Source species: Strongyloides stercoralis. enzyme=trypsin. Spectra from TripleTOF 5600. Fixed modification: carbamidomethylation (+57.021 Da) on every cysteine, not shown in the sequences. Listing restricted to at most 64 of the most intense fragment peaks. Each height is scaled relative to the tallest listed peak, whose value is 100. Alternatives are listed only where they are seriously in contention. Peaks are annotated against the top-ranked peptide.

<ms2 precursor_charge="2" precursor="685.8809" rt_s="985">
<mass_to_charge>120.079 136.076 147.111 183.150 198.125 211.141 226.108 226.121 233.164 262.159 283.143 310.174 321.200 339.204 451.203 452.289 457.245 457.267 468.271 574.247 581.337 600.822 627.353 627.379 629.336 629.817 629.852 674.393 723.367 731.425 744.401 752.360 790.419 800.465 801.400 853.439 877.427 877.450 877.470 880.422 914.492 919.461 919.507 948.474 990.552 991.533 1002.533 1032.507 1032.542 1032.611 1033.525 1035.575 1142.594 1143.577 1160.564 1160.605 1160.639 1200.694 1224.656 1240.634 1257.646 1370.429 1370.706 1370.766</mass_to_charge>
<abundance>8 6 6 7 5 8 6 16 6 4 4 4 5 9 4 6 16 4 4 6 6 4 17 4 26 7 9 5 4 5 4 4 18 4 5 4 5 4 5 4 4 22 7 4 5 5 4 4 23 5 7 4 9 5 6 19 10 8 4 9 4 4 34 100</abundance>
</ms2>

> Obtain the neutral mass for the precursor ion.
1369.747 Da = 2 × (m/z − 1.00728).

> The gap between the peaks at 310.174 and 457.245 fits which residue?
The gap amounts to 147.071; the matching residue is phenylalanine (F) at residue mass 147.068.

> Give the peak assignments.
147.111: y1 +K
310.174: y2 +Y
457.245: y3 +F
627.353: y5 +GI
790.419: y6 +Y
919.461: y7 +E
1032.542: y8 +L
1160.605: y9 +Q
1257.646: y10 +P
629.336: y10^2
211.141: b2 +LP
339.204: b3 +Q
452.289: b4 +L
581.337: b5 +E
744.401: b6 +Y
801.400: b7 +G
914.492: b8 +I
1142.594: y9-18
1143.577: y9-17
1240.634: y10-17
183.150: a2
198.125: PQ-28 internal
226.121: PQ internal
120.079: imm. F
136.076: imm. Y

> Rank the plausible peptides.
LPQLEYGIFYK (90%)

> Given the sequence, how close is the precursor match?
From the calculated m/z, 685.8714, an error of +13.9 ppm follows.

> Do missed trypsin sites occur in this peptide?
Missed sites: 0.